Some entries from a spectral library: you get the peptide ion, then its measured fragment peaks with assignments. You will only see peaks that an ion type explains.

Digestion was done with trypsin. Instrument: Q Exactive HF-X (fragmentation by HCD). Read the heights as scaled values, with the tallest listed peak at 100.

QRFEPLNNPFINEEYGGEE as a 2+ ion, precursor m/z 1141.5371
(102.057, 8%) immonium E
(115.052, 9%) internal-GG
(130.051, 8%) y1-H2O
(136.078, 18%) immonium Y
(148.062, 18%) y1
(187.074, 18%) internal-GE
(244.096, 60%) internal-NE
(245.132, 8%) internal-PF
(259.095, 36%) y2-H2O
(268.144, 12%) b2-NH3
(277.105, 10%) y2
(278.116, 9%) internal-YGG
(285.171, 16%) b2
(316.117, 10%) y3-H2O
(334.126, 12%) y3
(373.140, 51%) y4-H2O
(391.151, 27%) y4
(407.162, 36%) internal-EYGG
(439.235, 9%) internal-PLNN
(536.205, 33%) y5-H2O
(544.259, 15%) b4-NH3
(554.216, 76%) y5
(561.285, 77%) b4
(683.254, 12%) y6
(730.350, 13%) internal-PFINEE
(771.425, 22%) b6
(800.413, 12%) b13(2+)
(856.426, 9%) b14-NH3(2+)
(864.931, 11%) b14(2+)
(865.430, 14%) b14(2+) isotope
(868.440, 18%) b7-NH3
(885.469, 39%) b7
(926.344, 24%) y8
(982.488, 41%) b8-NH3
(999.512, 100%) b8
(1039.432, 9%) y9
(1096.559, 10%) b9
(1132.542, 15%) precursor-H2O(2+)
(1133.029, 30%) precursor-NH3(2+)
(1226.618, 11%) b10-NH3
(1243.637, 32%) b10
(1283.560, 25%) y11
(1328.729, 22%) a11
(1339.703, 19%) b11-NH3
(1356.722, 64%) b11
(1470.774, 14%) b12
(1599.811, 9%) b13
(1600.814, 11%) b13 isotope
(1728.859, 16%) b14
(1729.858, 19%) b14 isotope
Certainty: 99%